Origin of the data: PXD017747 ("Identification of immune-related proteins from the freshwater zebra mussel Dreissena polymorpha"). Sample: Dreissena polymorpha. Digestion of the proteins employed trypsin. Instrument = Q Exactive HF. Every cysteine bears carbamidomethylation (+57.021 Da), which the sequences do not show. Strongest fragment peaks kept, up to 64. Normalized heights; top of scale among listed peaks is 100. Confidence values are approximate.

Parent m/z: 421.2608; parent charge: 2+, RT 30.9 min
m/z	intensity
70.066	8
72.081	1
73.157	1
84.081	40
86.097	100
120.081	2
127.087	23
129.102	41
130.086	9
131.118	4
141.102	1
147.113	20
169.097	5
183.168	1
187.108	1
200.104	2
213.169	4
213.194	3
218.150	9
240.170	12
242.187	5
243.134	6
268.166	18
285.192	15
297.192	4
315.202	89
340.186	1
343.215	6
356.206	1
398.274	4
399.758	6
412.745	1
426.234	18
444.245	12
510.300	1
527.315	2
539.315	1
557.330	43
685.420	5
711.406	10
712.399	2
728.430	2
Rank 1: LK[+43.0058]IEPAK, probability 0.65; or [+43.0058]-LKIEPAK, probability 0.20
Source protein: NTR domain-containing protein (DPMN_172131, A0A9D4E2J1)
Protein positions: 559-565
Protein's organism: Dreissena polymorpha
Precursor neutral mass: 840.507 Da
Assignments (best match): 70.07 is imm(P), 84.08 is imm(K-NH3), 86.10 is imm(L/I), 129.10 is y1-H2O, 130.09 is y1-NH3, 141.10 is internal PA-CO, 147.11 is y1, 169.10 is internal PA, 218.15 is y2, 243.13 is internal IE, 268.17 is b2-NH3, 285.19 is b2, 297.19 is y3-H2O, 315.20 is y3, 340.19 is internal IEP, 356.21 is y6-NH3^2+, 398.27 is b3, 412.75 is parent-NH3^2+, 426.23 is y4-H2O, 444.25 is y4, 527.32 is b4, 539.32 is y5-H2O, 557.33 is y5, 711.41 is y6-NH3, 728.43 is y6